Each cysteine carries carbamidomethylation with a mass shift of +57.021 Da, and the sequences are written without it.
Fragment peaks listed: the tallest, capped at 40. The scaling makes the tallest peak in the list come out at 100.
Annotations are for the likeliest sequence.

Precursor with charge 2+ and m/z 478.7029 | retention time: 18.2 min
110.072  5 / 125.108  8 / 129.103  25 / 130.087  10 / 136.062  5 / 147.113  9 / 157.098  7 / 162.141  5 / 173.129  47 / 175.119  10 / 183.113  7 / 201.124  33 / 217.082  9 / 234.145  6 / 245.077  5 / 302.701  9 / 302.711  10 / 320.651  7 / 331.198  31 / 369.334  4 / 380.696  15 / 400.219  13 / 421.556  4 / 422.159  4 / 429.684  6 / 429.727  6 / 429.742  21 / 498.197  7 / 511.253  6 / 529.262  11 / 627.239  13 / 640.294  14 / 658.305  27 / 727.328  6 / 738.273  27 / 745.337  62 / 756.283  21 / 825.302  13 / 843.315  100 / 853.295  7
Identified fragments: y1 = 147.113, y2 = 234.145, y3 = 331.198, y4 = 498.197, y5 = 627.239, y6 = 756.283, y7 = 843.315, y7(2+) = 422.159, b2 = 201.124, y1-H2O = 129.103, y1-NH3 = 130.087, y4-H3PO4 = 400.219, y5-H3PO4 = 529.262, y6-H3PO4 = 658.305, y6-H2O = 738.273, y7-H3PO4 = 745.337, y7-H2O = 825.302, b2-H2O = 183.113, a2 = 173.129, SE internal = 217.082
Proposed sequence: LSEES[+79.9663]PSK - 99%
Mods: phosphorylation on S5
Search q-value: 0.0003
Source protein: Microtubule-associated protein 1A (MAP1A, P78559)
Position in protein: 1199-1206

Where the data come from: The sample was taken from Homo sapiens. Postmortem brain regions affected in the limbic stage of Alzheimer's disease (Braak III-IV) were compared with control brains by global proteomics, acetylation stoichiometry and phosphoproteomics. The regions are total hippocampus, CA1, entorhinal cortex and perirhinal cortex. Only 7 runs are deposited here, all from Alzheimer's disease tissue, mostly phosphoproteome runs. Sample conditions: material: brain tissue, hippocampal formation; clinical group: Alzheimer's disease (Braak stage III-IV); extract: Fe(III)-IMAC phosphopeptide enrichment. The sample was digested using trypsin. These are HCD spectra acquired on Q Exactive HF.